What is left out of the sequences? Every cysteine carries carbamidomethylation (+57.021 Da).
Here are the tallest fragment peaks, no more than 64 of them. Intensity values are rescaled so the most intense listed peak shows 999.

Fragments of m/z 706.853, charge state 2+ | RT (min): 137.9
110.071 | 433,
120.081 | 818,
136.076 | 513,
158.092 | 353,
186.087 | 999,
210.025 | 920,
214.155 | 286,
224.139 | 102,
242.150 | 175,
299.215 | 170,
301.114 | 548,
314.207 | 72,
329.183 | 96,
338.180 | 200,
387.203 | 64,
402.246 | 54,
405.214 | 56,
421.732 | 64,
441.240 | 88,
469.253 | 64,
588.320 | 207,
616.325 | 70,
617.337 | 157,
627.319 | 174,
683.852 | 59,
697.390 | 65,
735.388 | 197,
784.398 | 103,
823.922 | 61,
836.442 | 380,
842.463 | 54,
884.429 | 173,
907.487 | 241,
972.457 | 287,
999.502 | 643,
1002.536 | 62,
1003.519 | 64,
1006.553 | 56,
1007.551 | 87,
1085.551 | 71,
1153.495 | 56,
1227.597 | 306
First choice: NADIYTFWNIR
Conf.: 0.99
Modified residues: none
Formula: C66H93N17O18
Theoretical neutral mass: 1411.6884 Da
Order not fixed by the main ion series: N1-A2, N9-R11
Peak annotations: y3 at 402.246; y4 at 588.320; y5 at 735.388; y6 at 836.442; y7 at 999.502; y9 at 1227.597; b2 at 186.087; b3 at 301.114; a2 at 158.092; immonium F at 120.081; immonium Y at 136.076

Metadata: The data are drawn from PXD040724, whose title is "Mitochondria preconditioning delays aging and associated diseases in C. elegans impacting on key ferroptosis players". Sample: Caenorhabditis elegans. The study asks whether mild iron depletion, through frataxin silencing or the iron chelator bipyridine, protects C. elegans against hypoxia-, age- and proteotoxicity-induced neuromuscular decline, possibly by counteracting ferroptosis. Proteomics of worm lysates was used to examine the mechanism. The proteins were cleaved with trypsin. Instrument: Q Exactive.